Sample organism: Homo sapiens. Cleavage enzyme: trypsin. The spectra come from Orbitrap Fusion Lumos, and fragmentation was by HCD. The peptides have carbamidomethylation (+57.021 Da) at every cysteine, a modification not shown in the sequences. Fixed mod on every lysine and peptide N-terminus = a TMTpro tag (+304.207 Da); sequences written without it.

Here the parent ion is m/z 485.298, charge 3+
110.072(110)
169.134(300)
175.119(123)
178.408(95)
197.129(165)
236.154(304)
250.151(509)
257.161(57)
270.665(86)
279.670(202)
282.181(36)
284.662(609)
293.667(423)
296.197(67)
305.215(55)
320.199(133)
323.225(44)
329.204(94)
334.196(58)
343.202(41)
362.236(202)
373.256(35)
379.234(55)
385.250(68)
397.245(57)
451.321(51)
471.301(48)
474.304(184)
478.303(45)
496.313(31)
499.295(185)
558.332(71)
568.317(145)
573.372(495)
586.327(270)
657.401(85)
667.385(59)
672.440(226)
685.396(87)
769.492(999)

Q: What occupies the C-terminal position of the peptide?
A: Arginine, R.

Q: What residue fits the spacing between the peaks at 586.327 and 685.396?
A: The step is 99.069; valine (V) has residue mass 99.068 and matches it.

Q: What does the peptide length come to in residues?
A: It contains 11 residues.

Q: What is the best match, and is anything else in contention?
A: GHSVPVVTVVR, confident

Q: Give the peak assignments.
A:
110.072  imm. H
169.134  int. VP-28
175.119  y1
197.129  int. VP
250.151  b2^2
257.161  y2-17
284.662  b3-18^2
293.667  b3^2
296.197  int. VPV
305.215  whole tag
334.196  b4-18^2
343.202  b4^2
362.236  b1
373.256  y3
385.250  y7^2
397.245  int. PVVT
471.301  a2
474.304  y4
478.303  y9^2
496.313  int. PVVTV
499.295  b2
558.332  a3
568.317  b3-18
573.372  y5
586.327  b3
657.401  a4
667.385  b4-18
672.440  y6
685.396  b4
769.492  y7

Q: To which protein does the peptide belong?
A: Protein HTATIP2 (HTATIP2, Q9BUP3), residues 198 to 208.

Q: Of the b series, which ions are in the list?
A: b1, b2, b3 and b4.

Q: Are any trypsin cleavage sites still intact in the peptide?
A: The peptide contains none.

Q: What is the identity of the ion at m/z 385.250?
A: What appears at m/z 385.250 is y7^2, namely the last 7 residues (PVVTVVR), charge 2+.